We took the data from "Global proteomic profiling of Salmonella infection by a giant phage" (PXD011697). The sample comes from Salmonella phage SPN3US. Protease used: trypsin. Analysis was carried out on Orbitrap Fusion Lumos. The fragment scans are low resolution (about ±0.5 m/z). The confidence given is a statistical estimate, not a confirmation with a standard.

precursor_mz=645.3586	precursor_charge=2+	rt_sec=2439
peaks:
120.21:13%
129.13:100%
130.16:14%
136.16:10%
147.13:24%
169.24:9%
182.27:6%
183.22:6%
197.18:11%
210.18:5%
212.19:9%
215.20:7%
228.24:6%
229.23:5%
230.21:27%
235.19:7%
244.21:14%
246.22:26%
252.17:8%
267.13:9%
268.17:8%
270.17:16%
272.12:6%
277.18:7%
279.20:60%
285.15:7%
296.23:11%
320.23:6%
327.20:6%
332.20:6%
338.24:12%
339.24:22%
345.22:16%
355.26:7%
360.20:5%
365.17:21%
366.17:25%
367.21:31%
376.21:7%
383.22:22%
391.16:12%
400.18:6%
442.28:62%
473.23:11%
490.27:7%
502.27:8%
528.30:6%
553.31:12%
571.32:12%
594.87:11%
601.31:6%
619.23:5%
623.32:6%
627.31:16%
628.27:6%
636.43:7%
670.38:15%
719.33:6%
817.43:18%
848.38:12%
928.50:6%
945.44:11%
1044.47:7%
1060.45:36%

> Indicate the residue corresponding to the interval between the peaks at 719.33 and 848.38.
Observed difference: 129.05. Matching residue: glutamate (E). Residue mass: 129.04.

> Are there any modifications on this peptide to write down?
The answer is no.

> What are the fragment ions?
147.13 (y1 +K), 246.22 (y2 +V), 442.28 (y4 +PV), 571.32 (y5 +E), 670.38 (y6 +V), 817.43 (y7 +F), 1060.45 (y9 +DQ), 594.87 (y10 2+ +K), 230.21 (b2 +TK), 473.23 (b4 +DQ), 719.33 (b6 +FV), 360.20 (b6 2+), 848.38 (b7 +E), 1044.47 (b9 +PV), 129.13 (y1-H2O), 228.24 (y2-H2O), 553.31 (y5-H2O), 277.18 (y5-H2O 2+), 212.19 (b2-H2O), 345.22 (y3 or b3), 945.44 (b8 or y8), 636.43 (prec-H2O 2+)

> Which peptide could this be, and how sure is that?
TKDQFVEPVVK
Reliability: confident, 99%

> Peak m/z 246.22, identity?
Ion: y2. m/z: 246.22. Corresponds to the last 2 residues (VK), charge 1+.

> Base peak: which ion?
What appears at m/z 129.13 is y1-H2O, namely the last residue (K), charge 1+ after loss of water.

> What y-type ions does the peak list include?
y1, y2, y4, y5, y6, y7, y9 and y10.

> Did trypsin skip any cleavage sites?
Cleavage did not occur after K2; the total is 1.